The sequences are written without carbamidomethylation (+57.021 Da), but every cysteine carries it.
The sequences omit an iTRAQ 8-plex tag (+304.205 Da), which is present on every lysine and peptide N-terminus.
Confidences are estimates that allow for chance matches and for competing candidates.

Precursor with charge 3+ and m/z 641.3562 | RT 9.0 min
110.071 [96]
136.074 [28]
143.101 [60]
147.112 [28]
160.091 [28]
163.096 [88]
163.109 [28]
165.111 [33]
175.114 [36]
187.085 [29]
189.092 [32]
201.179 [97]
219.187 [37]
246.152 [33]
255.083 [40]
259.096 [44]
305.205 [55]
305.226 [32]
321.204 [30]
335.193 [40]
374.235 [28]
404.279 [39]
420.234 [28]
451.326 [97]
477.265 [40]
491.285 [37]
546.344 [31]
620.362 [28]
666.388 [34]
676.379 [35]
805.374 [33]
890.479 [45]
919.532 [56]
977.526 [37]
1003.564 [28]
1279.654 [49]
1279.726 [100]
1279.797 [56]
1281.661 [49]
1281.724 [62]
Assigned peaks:
y1 +K 451.33
y5 919.53
b1 +V 404.28
b5 890.48
b6 +I 1003.56
imm. H 110.07
imm. Y 136.07
Peptide call: VHDYAIPNQEK [0.90]
Modified residues: only the fixed ones
Molecular formula: C72[13C]14H136N22[15N]2O25
Monoisotopic mass: 1921.0519 Da
Share of listed intensity explained: 22%
Bond coverage: 4 of 10
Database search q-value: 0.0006
Measured neutral mass: 1921.047 Da
Order not fixed by the main ion series: H2-A5, P7-E10

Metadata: Species: Arachis hypogaea. Recorded for this sample: run type: fraction series; material: shell; extract: high-pH reversed-phase peptide fraction; itraq channels: mixed treatment conditions. The enzyme used for digestion was trypsin. Instrument = TripleTOF 5600.